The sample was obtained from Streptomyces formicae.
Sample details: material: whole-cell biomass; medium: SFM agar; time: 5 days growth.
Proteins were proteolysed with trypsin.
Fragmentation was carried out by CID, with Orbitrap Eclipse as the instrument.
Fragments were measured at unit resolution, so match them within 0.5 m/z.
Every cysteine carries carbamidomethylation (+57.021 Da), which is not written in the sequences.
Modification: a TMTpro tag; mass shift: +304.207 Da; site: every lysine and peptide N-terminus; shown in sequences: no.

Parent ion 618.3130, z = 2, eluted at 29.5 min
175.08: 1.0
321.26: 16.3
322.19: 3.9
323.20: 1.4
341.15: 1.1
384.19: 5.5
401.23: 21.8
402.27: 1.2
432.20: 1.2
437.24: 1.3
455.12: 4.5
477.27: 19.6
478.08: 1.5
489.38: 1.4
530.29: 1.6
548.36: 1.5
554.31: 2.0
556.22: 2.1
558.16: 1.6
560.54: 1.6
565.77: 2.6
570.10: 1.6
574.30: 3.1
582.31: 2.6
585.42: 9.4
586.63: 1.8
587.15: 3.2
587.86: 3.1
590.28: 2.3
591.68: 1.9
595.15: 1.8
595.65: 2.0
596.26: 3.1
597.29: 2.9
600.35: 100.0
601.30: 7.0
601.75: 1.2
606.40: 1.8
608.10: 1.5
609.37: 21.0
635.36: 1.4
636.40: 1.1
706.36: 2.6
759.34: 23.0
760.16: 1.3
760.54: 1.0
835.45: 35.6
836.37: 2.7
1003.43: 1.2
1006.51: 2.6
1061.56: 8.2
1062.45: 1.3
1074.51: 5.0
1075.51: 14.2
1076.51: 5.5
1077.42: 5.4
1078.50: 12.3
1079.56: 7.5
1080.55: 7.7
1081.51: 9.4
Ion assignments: 401.23 y3 +PER; 759.34 y7; 477.27 b2 +GD; 635.36 b4 +AS; 706.36 b5 +A; 835.45 b6 +E; 1061.56 b8 +PE; 384.19 y3-NH3; 609.37 precursor-H2O++; 402.27 y3 isotope; 478.08 b2 isotope; 760.16 y7 isotope; 836.37 b6 isotope; 1062.45 b8 isotope
Candidates, best first:
1. GDASAEPER (99%)
Chemical formula: C44[13C]7H83N13[15N]2O20
Calculated mass: 1234.6114 Da
Precursor mass error: +0.0 ppm
Bonds covered: 5 of 8
Source protein: histidine kinase (KY5_5722c, A0A291QG21)
Protein's organism: Streptomyces formicae
Order not shown by the fragments: G1-D2, A3-S4, P7-E8